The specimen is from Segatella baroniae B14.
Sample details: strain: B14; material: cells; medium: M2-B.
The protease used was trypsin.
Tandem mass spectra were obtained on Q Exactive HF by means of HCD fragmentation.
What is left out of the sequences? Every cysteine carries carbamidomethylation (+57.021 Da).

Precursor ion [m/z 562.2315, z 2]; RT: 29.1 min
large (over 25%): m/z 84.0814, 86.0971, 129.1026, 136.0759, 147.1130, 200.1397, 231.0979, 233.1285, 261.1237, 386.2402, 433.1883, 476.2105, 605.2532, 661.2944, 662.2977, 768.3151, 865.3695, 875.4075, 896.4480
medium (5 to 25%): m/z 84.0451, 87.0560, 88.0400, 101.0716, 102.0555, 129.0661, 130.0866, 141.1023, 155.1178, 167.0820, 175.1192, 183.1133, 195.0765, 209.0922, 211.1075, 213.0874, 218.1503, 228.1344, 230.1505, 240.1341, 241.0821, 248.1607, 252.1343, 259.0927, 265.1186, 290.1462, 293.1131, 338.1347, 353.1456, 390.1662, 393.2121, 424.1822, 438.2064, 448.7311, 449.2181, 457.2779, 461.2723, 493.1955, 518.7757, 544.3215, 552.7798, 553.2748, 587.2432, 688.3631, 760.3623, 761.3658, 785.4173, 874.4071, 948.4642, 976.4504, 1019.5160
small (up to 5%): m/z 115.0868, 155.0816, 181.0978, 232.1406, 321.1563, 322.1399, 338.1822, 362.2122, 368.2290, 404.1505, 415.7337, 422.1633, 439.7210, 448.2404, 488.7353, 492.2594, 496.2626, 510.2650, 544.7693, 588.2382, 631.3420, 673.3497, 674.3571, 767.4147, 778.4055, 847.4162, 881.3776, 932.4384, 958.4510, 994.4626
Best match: EEPYEGEDR, probability 0.99
Elemental formula: C46H66N12O21
Monoisotopic mass: 1122.4465 Da
Error: +1.7 ppm
Bond coverage: 6 of 8
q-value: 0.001
From protein: 2,3-bisphosphoglycerate-independent phosphoglycerate mutase (gpmI, D8DUB1)
Position in protein: 342-350
Precursor neutral mass: 1122.448 Da
Stretches of unproven order: G6-E7
Marked peaks:
84.0451 → E-H2O immonium
88.0400 → D immonium
102.0555 → a1
136.0759 → Y immonium
175.1192 → y1
231.0979 → a2
241.0821 → b2-H2O
259.0927 → b2
290.1462 → y2
338.1347 → b3-H2O
390.1662 → internal-EPY
424.1822 → y7-H2O(2+)
433.1883 → y7(2+)
476.2105 → y4
587.2432 → y5-H2O
605.2532 → y5
768.3151 → y6
865.3695 → y7
Another precursor seems to contribute: YERPDVNTK (2+), giving y1 147.1130, y2 248.1607, b2 293.1131, b3 449.2181, y4 461.2723, b5 661.2944, y6 673.3497, b6 760.3623, b7 874.4071